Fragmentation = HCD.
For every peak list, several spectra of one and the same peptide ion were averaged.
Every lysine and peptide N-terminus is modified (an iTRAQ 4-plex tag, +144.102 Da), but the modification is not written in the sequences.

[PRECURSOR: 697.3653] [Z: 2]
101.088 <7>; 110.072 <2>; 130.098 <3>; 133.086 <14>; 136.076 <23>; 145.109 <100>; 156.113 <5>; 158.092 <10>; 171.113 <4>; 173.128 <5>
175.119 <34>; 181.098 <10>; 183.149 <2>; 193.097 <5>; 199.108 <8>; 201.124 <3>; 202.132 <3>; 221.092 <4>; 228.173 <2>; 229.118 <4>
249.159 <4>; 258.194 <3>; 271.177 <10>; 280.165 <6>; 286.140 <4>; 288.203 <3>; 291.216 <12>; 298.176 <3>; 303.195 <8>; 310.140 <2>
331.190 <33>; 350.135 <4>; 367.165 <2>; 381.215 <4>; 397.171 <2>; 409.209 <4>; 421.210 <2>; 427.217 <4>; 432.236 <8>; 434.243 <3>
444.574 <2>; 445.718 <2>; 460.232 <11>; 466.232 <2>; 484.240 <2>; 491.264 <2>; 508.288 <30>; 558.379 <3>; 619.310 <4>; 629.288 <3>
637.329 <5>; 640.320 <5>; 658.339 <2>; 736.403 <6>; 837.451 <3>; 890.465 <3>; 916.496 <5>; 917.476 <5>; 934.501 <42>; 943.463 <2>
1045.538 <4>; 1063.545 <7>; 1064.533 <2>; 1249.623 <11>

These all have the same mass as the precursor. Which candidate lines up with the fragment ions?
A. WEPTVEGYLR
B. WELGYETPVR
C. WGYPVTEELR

A - WEPTVEGYLR.

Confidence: confident
Explained peaks:
  145.109 whole tag
  934.501 y8
  175.119 y1
  331.190 b1
  508.288 y4
  136.076 imm Y
  460.232 b2
  158.092 y1-NH3
  271.177 y2-NH3
  181.098 internal PT-H2O
  199.108 internal PT
  303.195 a1
  432.236 a2
  1063.545 y9
  280.165 internal PTV-H2O
  736.403 y6
  916.496 y8-H2O
  637.329 y5
  173.128 internal TV-CO
  193.097 internal GY-CO
  917.476 y8-NH3
  640.320 b4-H2O
  229.118 internal VE
  350.135 internal EGY
  171.113 internal PT-CO
  427.217 internal EPTV
  286.140 internal VEG
  221.092 internal GY
  1045.538 y9-H2O
  288.203 y2
  837.451 y7
  201.124 internal TV
  298.176 internal PTV
  434.243 y3-NH3
  1064.533 y9 iso1
  491.264 y4-NH3
  658.339 b4
  943.463 b7
  484.240 internal PTVEG